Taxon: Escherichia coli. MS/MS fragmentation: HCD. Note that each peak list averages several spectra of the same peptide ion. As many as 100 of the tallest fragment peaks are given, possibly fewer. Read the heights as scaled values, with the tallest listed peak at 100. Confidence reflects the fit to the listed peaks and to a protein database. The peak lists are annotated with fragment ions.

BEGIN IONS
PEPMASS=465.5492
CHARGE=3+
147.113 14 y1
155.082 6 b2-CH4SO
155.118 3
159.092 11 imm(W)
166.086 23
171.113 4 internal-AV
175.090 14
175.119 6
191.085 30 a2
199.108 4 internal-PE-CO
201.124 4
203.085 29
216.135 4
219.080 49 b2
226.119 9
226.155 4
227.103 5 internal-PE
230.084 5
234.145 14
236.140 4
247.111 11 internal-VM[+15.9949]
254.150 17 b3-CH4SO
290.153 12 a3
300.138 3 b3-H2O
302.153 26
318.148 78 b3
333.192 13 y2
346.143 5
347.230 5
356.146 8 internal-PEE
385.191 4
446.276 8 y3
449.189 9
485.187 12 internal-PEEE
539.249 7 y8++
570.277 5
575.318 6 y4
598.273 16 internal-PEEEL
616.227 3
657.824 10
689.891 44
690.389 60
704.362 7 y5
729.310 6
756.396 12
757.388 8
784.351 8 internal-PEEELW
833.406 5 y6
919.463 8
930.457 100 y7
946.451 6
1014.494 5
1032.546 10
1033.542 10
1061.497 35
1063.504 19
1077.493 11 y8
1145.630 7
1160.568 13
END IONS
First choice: M[+15.9949]AVM[+15.9949]PEEELWK, probability 0.90; M[+15.9949]AVMP[+15.9949]EEELWK, probability 0.10
Mods: oxidation on M1 and oxidation on M4; Calculated mass: 1393.6258 Da; Order not fixed by the main ion series: M1-A2